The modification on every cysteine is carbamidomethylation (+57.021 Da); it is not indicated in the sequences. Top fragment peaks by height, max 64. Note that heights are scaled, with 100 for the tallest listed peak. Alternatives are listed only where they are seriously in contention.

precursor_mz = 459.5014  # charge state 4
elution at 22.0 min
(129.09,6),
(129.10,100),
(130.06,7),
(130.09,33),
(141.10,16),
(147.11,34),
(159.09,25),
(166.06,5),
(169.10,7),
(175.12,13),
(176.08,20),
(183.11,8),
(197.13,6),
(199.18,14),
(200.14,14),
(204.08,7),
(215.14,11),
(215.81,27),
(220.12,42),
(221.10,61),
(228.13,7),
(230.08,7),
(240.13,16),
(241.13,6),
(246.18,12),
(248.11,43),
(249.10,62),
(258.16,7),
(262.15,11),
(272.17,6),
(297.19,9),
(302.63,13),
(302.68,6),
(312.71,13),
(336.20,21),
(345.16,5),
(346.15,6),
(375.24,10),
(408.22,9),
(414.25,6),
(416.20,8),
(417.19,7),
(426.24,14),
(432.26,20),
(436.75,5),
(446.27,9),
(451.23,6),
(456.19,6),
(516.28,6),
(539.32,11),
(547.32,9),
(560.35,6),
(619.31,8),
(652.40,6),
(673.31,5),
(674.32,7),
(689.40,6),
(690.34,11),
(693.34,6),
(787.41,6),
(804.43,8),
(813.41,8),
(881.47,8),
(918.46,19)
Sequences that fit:
1. QHPAKELINDEKWVK, probability 99%
Calculated mass: 1833.9737 Da; Share of listed intensity explained: 51%; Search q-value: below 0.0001; From protein: Malate dehydrogenase, cytoplasmic (EmuJ_000417100, A0A068Y451); Position in protein: 206-220; Taxon: Echinococcus multilocularis
Fragment ions: y1 = 147.11, y2 = 246.18, y3 = 432.26, y4 = 560.35, y5 = 689.40, y7 = 918.46, b7 = 804.43, b9²⁺ = 516.28, y1-H2O = 129.10, y1-NH3 = 130.09, y4-NH3²⁺ = 272.17, y5-H2O²⁺ = 336.20, y7-NH3²⁺ = 451.23, b2-H2O = 248.11, b2-NH3 = 249.10, b3-H2O = 345.16, b3-NH3 = 346.15, b4-H2O = 416.20, b4-NH3 = 417.19, b6-NH3 = 674.32, b7-NH3 = 787.41, internal-PAK = 297.19, internal-PAKE = 426.24, internal-PAKELI = 652.40, W immonium = 159.09

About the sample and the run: The sample originates from Echinococcus multilocularis. Enzyme used for proteolysis: trypsin. Spectra were acquired by HCD fragmentation.